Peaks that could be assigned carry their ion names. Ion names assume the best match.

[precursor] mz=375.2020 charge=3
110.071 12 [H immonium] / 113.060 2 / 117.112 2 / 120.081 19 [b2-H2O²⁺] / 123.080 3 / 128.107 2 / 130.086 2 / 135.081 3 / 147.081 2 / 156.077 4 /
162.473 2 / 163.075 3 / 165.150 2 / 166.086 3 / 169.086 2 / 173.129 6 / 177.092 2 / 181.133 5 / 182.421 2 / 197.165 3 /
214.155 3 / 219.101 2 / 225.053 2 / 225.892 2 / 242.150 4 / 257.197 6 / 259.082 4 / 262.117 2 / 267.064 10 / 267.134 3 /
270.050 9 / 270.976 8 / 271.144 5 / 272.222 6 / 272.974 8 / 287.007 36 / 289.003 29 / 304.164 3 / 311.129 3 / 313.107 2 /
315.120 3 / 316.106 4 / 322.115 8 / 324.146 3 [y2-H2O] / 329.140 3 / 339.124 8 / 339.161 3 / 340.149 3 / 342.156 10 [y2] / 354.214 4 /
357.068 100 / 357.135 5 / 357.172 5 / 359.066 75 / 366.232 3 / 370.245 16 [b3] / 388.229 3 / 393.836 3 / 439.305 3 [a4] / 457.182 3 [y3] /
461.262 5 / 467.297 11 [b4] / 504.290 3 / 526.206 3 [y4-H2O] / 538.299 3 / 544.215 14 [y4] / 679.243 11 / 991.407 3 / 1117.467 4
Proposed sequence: KQIPISDHW (prob. 98%)
Mods: none; Calculated mass: 1122.5822 Da; Backbone bonds with an ion: 5 of 8; Stretches of unproven order: K1-I3, H8-W9

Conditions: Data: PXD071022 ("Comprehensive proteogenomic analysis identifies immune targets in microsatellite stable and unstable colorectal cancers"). In terms of species, the sample is from Homo sapiens. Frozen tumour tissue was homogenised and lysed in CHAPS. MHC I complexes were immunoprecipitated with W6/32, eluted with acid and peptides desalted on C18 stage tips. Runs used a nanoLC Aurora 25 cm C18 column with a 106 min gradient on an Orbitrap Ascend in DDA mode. Sample details: material: primary tumor tissue (colon); clinical group: gastrointestinal stromal tumor; extract: HLA class I peptides (W6/32 immunoprecipitation). Which protease was used? None; the peptides were measured undigested. The instrument in this experiment was Orbitrap Ascend.